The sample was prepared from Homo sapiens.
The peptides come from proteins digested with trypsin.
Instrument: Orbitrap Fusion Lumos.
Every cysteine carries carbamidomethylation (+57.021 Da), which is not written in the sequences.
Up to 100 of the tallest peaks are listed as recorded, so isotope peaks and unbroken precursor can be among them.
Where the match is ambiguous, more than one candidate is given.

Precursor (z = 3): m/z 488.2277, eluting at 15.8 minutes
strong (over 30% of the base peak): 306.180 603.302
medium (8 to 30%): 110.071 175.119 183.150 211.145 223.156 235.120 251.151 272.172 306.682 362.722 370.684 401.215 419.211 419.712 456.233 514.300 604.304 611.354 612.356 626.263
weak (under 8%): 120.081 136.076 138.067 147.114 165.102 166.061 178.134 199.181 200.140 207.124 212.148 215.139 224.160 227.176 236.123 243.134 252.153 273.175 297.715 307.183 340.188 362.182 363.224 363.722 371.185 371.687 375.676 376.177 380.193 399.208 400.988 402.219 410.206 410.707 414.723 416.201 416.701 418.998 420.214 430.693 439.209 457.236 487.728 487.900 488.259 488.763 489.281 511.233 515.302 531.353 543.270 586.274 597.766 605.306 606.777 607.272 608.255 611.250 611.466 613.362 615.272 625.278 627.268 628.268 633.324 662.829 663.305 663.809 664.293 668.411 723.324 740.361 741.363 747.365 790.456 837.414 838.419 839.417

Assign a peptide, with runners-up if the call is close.
- HLEMN(deam)PHFGSHR [99%]

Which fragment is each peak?
175.119 (y1 +R); 399.208 (y3 +SH); 456.233 (y4 +G); 603.302 (y5 +F); 740.361 (y6 +H); 370.684 (y6 2+); 837.414 (y7 +P); 419.211 (y7 2+); 663.305 (y11 2+); 251.151 (b2 +HL); 380.193 (b3 +E); 511.233 (b4 +M); 626.263 (b5 +N(deam)); 430.693 (b7 2+ +PH); 439.209 (y4-NH3); 586.274 (y5-NH3); 410.206 (y7-H2O 2+); 597.766 (y10-H2O 2+); 362.182 (b3-H2O); 608.255 (b5-H2O); 223.156 (a2); 207.124 (int. PH-CO); 215.139 (int. LE-CO); 235.120 (int. PH); 243.134 (int. LE); 110.071 (Imm-H); 120.081 (Imm-F); 224.160 (a2 M+1); 236.123 (int. PH M+1); 252.153 (b2 M+1); 371.185 (y6 2+ M+1); 371.687 (y6 2+ M+2); 410.707 (y7-H2O 2+ M+1); 419.712 (y7 2+ M+1); 420.214 (y7 2+ M+2); 457.236 (y4 M+1); 604.304 (y5 M+1); 605.306 (y5 M+2); 627.268 (b5 M+1); 628.268 (b5 M+2); 663.809 (y11 2+ M+1); 741.363 (y6 M+1); 838.419 (y7 M+1); 839.417 (y7 M+2)